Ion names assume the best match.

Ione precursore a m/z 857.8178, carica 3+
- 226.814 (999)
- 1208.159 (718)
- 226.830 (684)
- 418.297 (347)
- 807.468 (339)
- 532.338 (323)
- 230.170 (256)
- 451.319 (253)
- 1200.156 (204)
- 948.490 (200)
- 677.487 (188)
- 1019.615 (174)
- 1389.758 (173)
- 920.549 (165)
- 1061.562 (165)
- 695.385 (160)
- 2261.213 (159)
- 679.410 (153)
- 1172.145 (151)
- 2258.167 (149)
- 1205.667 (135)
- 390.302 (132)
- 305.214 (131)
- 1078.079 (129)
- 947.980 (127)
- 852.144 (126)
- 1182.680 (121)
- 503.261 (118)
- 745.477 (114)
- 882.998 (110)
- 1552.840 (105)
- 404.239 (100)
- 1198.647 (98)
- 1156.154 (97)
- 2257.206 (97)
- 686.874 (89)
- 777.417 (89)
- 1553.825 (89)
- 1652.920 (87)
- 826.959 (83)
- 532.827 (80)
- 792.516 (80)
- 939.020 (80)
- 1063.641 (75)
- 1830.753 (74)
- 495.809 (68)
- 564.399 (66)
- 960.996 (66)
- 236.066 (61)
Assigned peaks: 451.319 y1, 564.399 y2, 677.487 y3, 792.516 y4, 1063.641 y6, 1389.758 y9, 695.385 y9^2, 1552.840 y10, 882.998 y12^2, 418.297 b1, 532.338 b2, 679.410 b3, 807.468 b4, 920.549 b5, 1019.615 b6, 1182.680 b7, 947.980 b13^2, 686.874 y9-17^2, 390.302 a1, 852.144 prec-17^3, 503.261 internal NFQI, 305.214 whole tag, 948.490 b13^2 isotope
Possible sequences: {"[+304.2071]-LNFQIVYPNDRDDLLK[+304.2071]": "confident, 99%"}
Modified residues: a TMTpro tag on the N-terminus and a TMTpro tag on K16 | Chemical formula: C105[13C]14H189N25[15N]4O33 | Calculated mass: 2570.4354 Da | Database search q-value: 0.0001 | Order taken from the database: P8-D10, R11-D12

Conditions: Proteins were subjected to digestion with trypsin. Acquisition was done on Orbitrap Fusion Lumos.